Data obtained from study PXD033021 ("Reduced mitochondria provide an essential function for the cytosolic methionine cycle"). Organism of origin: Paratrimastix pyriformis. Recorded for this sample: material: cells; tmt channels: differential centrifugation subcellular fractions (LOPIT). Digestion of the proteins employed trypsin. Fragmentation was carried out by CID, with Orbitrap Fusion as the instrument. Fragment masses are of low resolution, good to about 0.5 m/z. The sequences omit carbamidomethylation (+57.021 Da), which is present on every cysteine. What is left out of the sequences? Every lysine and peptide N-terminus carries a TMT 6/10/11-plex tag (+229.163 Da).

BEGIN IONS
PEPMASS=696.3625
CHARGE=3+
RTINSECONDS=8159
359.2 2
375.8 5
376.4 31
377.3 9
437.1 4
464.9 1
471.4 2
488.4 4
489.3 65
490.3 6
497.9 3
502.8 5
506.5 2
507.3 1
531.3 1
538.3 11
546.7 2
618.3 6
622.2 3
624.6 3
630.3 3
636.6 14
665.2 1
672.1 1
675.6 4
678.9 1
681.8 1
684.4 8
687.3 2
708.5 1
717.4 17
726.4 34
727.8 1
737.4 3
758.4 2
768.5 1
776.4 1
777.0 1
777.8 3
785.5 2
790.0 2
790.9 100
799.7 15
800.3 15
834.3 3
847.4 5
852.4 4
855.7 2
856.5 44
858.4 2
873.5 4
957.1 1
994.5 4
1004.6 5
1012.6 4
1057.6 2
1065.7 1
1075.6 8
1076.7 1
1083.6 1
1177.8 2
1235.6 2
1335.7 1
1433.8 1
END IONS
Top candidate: FPGVQDMACDTFLK (0.99)
Modified residues: only the fixed ones
Theoretical neutral mass: 2086.0633 Da
Error: +1.1 ppm
Bonds covered: 10 of 13
From protein: Ribosomal protein L19 (PAPYR_10548, A0ABQ8U7J0)
Location: 561-574
Species: Paratrimastix pyriformis
Observed mass: 2086.066 Da
Order not shown by the fragments: F1-V4
Assignments:
- y1-NH3, 359.2
- y1, 376.4
- y2, 489.3
- y2 M+1, 490.3
- b7++, 502.8
- b8++, 538.3
- b9++, 618.3
- b4, 630.3
- y3, 636.6
- b11-H2O++, 717.4
- b11++, 726.4
- y4, 737.4
- b5, 758.4
- b12-H2O++, 790.9
- b12++, 799.7
- b6, 873.5
- y6-H2O, 994.5
- b7, 1004.6
- y6, 1012.6
- b8, 1075.6
- b8 M+1, 1076.7
- b9, 1235.6